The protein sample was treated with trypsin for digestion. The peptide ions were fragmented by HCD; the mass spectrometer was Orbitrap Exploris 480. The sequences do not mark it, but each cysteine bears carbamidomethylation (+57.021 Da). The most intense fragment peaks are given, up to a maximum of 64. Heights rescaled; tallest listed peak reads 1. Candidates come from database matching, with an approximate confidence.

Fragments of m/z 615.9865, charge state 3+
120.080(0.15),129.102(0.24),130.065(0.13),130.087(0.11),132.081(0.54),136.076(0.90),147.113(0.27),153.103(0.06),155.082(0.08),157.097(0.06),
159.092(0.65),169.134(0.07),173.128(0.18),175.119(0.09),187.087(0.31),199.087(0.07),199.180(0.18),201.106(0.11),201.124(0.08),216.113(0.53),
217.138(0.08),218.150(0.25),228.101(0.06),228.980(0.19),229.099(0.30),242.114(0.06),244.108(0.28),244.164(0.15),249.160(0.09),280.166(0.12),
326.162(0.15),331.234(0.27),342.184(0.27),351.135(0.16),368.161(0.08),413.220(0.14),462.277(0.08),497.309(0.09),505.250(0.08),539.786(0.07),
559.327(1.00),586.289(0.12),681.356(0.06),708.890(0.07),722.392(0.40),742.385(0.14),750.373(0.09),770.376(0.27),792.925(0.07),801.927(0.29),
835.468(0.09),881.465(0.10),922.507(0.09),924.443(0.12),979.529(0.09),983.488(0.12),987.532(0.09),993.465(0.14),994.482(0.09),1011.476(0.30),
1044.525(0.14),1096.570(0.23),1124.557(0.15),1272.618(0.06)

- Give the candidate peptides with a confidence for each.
  GWWRPSPGSLYPMLAK
Assignment confidence: 0.99
Could also be: none close

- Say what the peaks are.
  y1 147.113; y2 218.150; y3 331.234; y4 462.277; y5 559.327; y5(2+) 280.166; y6 722.392; y7 835.468; y8 922.507; y9 979.529; y13(2+) 708.890; y14(2+) 801.927; b2 244.108; b4 586.289; b6 770.376; b8 924.443; b9 1011.476; b10 1124.557; y1-H2O 129.102; y1-NH3 130.087; y2-NH3 201.124; y14-H2O(2+) 792.925; b9-H2O 993.465; a2 216.113; a9 983.488; a10 1096.570; PG internal 155.082; PM-CO internal 201.106; PM internal 229.099; SPG internal 242.114; PML internal 342.184; PMLA internal 413.220; LYPM internal 505.250; immonium Y 136.076; immonium W 159.092